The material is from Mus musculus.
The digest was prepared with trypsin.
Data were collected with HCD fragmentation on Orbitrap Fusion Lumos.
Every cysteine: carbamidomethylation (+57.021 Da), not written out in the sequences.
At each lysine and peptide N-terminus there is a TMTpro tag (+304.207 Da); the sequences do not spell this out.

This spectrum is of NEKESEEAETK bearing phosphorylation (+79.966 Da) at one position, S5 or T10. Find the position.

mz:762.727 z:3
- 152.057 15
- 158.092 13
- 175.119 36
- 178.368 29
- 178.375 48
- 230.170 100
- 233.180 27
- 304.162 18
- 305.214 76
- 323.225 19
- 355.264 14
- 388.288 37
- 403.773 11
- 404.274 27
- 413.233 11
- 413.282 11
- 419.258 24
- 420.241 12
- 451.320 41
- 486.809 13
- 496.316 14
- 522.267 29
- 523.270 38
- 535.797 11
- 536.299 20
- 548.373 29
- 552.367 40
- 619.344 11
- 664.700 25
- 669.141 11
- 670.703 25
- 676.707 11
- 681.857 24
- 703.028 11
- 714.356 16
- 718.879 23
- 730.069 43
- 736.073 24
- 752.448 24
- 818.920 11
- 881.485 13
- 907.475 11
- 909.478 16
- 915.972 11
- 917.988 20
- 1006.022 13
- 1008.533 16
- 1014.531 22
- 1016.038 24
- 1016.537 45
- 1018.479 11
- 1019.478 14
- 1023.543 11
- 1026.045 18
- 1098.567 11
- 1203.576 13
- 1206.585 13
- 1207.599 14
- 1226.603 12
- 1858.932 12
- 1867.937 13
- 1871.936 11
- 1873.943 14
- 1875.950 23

The fragment evidence, y2 at 552.367, y4 at 752.448 and y5 at 881.485, agrees with S5 but not with T10. S5 is the modified position, so the peptide reads NEKES[Phospho]EEAETK.

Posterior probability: 0.99
Peaks accounted for: 305.214 = cleaved tag; 419.258 = b1; 451.320 = y1; 552.367 = y2; 718.879 = b7-H3PO4++; 730.069 = prec-H3PO4+++; 752.448 = y4; 818.920 = b9-H3PO4++; 881.485 = y5